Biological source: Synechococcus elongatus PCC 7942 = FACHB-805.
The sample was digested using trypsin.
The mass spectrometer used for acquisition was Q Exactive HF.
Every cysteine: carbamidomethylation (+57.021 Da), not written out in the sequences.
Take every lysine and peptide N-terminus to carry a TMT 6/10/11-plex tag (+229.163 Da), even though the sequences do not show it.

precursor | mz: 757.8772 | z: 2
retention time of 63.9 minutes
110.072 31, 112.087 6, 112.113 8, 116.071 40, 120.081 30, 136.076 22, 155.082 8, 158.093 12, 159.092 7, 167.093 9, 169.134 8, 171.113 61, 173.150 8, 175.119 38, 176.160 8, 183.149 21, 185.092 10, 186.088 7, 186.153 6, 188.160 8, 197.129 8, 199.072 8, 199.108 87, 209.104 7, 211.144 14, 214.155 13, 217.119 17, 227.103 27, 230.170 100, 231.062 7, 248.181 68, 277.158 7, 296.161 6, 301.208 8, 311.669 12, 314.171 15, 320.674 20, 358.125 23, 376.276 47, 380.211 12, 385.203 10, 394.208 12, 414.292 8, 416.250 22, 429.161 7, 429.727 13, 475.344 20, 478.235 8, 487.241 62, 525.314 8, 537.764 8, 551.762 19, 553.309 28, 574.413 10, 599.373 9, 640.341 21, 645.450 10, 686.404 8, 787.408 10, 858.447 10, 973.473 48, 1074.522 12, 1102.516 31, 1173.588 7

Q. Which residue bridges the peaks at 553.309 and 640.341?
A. It works out to 87.032, which fits serine (S) (residue mass 87.032).

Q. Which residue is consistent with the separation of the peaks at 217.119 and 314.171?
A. Measured gap 97.052 versus residue mass 97.053: a match to proline (P).

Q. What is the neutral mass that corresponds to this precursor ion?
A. Take the m/z, subtract 1.00728, multiply what remains by 2, and you get 1513.740 Da.

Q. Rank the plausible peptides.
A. WHSFADEVPTP (very strong, 99%)

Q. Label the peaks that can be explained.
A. 116.071 [y1], 217.119 [y2], 314.171 [y3], 416.250 [b1], 553.309 [b2], 640.341 [b3], 787.408 [b4], 858.447 [b5], 429.727 [b5^2+], 973.473 [b6], 487.241 [b6^2+], 1102.516 [b7], 551.762 [b7^2+], 199.108 [y2-H2O], 296.161 [y3-H2O], 478.235 [b6-H2O^2+], 525.314 [a2], 1074.522 [a7], 169.134 [internal-VP-CO], 197.129 [internal-VP], 110.072 [Imm-H], 120.081 [Imm-F], 159.092 [Imm-W], 230.170 [cleaved tag]